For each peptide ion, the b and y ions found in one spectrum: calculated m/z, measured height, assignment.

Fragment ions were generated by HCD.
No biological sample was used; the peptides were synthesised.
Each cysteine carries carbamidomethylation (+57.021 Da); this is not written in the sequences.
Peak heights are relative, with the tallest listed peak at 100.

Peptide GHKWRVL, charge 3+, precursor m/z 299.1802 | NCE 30
mass=132.102;height=31 y1
mass=195.088;height=100 b2
mass=231.170;height=3 y2
mass=255.135;height=2 b4^2+
mass=323.183;height=9 b3
mass=333.185;height=43 b5^2+
mass=382.719;height=2 b6^2+
mass=387.271;height=52 y3
mass=419.756;height=14 y6^2+
mass=509.262;height=3 b4
mass=573.351;height=47 y4
mass=665.363;height=2 b5
mass=701.446;height=15 y5

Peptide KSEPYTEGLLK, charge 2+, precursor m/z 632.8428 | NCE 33
mass=147.113;height=38 y1
mass=216.134;height=13 b2
mass=260.197;height=25 y2
mass=345.177;height=27 b3
mass=373.281;height=4 y3
mass=418.195;height=1 b7^2+
mass=430.302;height=26 y4
mass=446.706;height=3 b8^2+
mass=460.758;height=8 y8^2+
mass=559.345;height=12 y5
mass=605.293;height=2 b5
mass=660.393;height=19 y6
mass=706.341;height=2 b6
mass=823.456;height=10 y7
mass=835.383;height=3 b7
mass=892.405;height=15 b8
mass=920.509;height=100 y8
mass=1005.489;height=23 b9
mass=1049.551;height=22 y9
mass=1118.573;height=16 b10
mass=1136.583;height=57 y10

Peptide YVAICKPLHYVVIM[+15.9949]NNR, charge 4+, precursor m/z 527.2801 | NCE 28
mass=175.119;height=12 y1
mass=263.139;height=67 b2
mass=275.624;height=7 y4^2+
mass=289.162;height=8 y2
mass=332.166;height=20 y5^2+
mass=334.176;height=24 b3
mass=381.700;height=7 y6^2+
mass=403.205;height=63 y3
mass=415.886;height=8 b10^3+
mass=447.260;height=9 b4
mass=448.909;height=9 b11^3+
mass=473.265;height=2 b8^2+
mass=512.766;height=4 y8^2+
mass=541.794;height=54 b9^2+
mass=550.240;height=89 y4
mass=553.953;height=16 y13^3+
mass=581.295;height=8 y9^2+
mass=591.648;height=14 y14^3+
mass=615.327;height=100 y15^3+
mass=623.326;height=31 b10^2+
mass=648.350;height=29 y16^3+
mass=663.324;height=53 y5
mass=672.860;height=50 b11^2+
mass=686.364;height=33 y11^2+
mass=722.394;height=51 b12^2+
mass=750.411;height=16 y12^2+
mass=762.393;height=46 y6
mass=778.937;height=7 b13^2+
mass=830.427;height=33 y13^2+
mass=861.461;height=19 y7
mass=886.969;height=6 y14^2+
mass=1024.524;height=10 y8
mass=1082.582;height=9 b9

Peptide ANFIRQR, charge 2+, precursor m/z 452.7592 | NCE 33
mass=175.119;height=100 y1
mass=186.087;height=82 b2
mass=286.685;height=4 y4^2+
mass=303.178;height=32 y2
mass=333.156;height=30 b3
mass=360.219;height=21 y5^2+
mass=417.241;height=29 y6^2+
mass=446.240;height=3 b4
mass=459.279;height=8 y3
mass=572.363;height=7 y4
mass=602.341;height=25 b5
mass=719.431;height=7 y5
mass=730.399;height=14 b6

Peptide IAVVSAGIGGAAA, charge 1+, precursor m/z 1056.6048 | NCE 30
mass=185.128;height=35 b2
mass=284.197;height=73 b3
mass=346.172;height=19 y5
mass=383.265;height=39 b4
mass=516.278;height=24 y7
mass=541.334;height=21 b6
mass=587.315;height=17 y8
mass=598.356;height=100 b7
mass=674.347;height=13 y9
mass=711.440;height=20 b8
mass=825.483;height=11 b10

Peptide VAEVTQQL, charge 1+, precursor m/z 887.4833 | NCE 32
mass=171.113;height=33 b2
mass=260.160;height=33 y2
mass=300.155;height=100 b3
mass=388.219;height=11 y3
mass=399.224;height=28 b4
mass=489.267;height=13 y4
mass=500.271;height=15 b5
mass=628.330;height=15 b6
mass=756.389;height=8 b7

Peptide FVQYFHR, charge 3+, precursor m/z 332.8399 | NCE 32
mass=156.593;height=14 y2^2+
mass=175.119;height=100 y1
mass=230.127;height=12 y3^2+
mass=311.658;height=5 y4^2+
mass=312.178;height=71 y2
mass=459.246;height=77 y3
mass=622.310;height=78 y4
mass=750.368;height=21 y5

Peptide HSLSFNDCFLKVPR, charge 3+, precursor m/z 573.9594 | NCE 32
mass=175.119;height=17 y1
mass=225.098;height=71 b2
mass=250.171;height=7 y4^2+
mass=272.172;height=86 y2
mass=306.713;height=11 y5^2+
mass=338.182;height=12 b3
mass=343.666;height=4 b6^2+
mass=371.240;height=78 y3
mass=380.247;height=13 y6^2+
mass=401.180;height=13 b7^2+
mass=425.214;height=17 b4
mass=460.263;height=45 y7^2+
mass=481.195;height=2 b8^2+
mass=499.335;height=100 y4
mass=517.776;height=10 y8^2+
mass=572.283;height=13 b5
mass=574.798;height=18 y9^2+
mass=612.419;height=72 y5
mass=648.332;height=23 y10^2+
mass=686.326;height=12 b6
mass=691.848;height=43 y11^2+
mass=724.853;height=2 b12^2+
mass=748.390;height=32 y12^2+
mass=759.488;height=36 y6
mass=791.906;height=38 y13^2+
mass=801.353;height=23 b7
mass=919.518;height=15 y7
mass=961.383;height=14 b8
mass=1034.545;height=14 y8
mass=1108.452;height=8 b9
mass=1148.588;height=13 y9
mass=1221.536;height=4 b10
mass=1295.656;height=4 y10
mass=1382.688;height=6 y11

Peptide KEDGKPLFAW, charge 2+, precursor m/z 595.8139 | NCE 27
mass=205.097;height=100 y1
mass=258.145;height=5 b2
mass=276.134;height=15 y2
mass=373.172;height=20 b3
mass=458.250;height=7 b8^2+
mass=493.769;height=26 b9^2+
mass=558.288;height=7 b5
mass=633.340;height=14 y5
mass=768.425;height=4 b7
mass=818.456;height=19 y7
mass=915.493;height=17 b8
mass=933.483;height=29 y8
mass=986.531;height=53 b9
mass=1062.526;height=21 y9

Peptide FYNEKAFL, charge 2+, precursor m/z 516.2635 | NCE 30
mass=132.102;height=36 y1
mass=279.170;height=19 y2
mass=311.139;height=32 b2
mass=377.182;height=3 b6^2+
mass=478.302;height=24 y4
mass=554.225;height=6 b4
mass=607.345;height=20 y5
mass=682.320;height=4 b5
mass=721.388;height=100 y6
mass=753.357;height=38 b6
mass=884.451;height=35 y7
mass=900.425;height=14 b7

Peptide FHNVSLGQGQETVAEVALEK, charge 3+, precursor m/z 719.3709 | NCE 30
mass=147.113;height=12 y1
mass=276.155;height=11 y2
mass=285.135;height=33 b2
mass=378.195;height=2 b7^2+
mass=389.239;height=13 y3
mass=399.178;height=21 b3
mass=442.225;height=6 b8^2+
mass=460.277;height=29 y4
mass=470.735;height=9 b9^2+
mass=498.246;height=28 b4
mass=534.765;height=3 b10^2+
mass=559.345;height=25 y5
mass=585.278;height=17 b5
mass=599.286;height=12 b11^2+
mass=649.810;height=7 b12^2+
mass=688.388;height=30 y6
mass=698.362;height=30 b6
mass=755.383;height=16 b7
mass=759.425;height=100 y7
mass=858.493;height=38 y8
mass=883.442;height=27 b8
mass=884.437;height=10 b17^2+
mass=940.464;height=15 b9
mass=959.541;height=44 y9
mass=1068.522;height=10 b10
mass=1088.583;height=29 y10
mass=1197.565;height=3 b11
mass=1216.642;height=2 y11
mass=1273.663;height=8 y12

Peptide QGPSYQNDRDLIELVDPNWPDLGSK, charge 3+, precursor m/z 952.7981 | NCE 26
mass=147.113;height=5 y1
mass=186.087;height=4 b2
mass=234.145;height=3 y2
mass=283.140;height=3 b3
mass=291.166;height=8 y3
mass=404.250;height=17 y4
mass=507.256;height=21 y9^2+
mass=564.770;height=4 y10^2+
mass=581.250;height=3 b10^2+
mass=616.330;height=55 y6
mass=637.792;height=9 b11^2+
mass=694.334;height=9 b12^2+
mass=758.855;height=44 b13^2+
mass=802.409;height=12 y7
mass=815.397;height=23 b14^2+
mass=916.452;height=7 y8
mass=922.445;height=13 b16^2+
mass=1013.505;height=100 y9
mass=1098.550;height=8 y19^2+
mass=1128.532;height=48 y10
mass=1162.579;height=5 y20^2+
mass=1227.600;height=20 y11
mass=1274.576;height=4 b11
mass=1287.627;height=4 y22^2+
mass=1336.154;height=4 y23^2+
mass=1340.684;height=8 y12
mass=1364.664;height=3 y24^2+
mass=1387.660;height=7 b12
mass=1469.727;height=8 y13
mass=1516.703;height=3 b13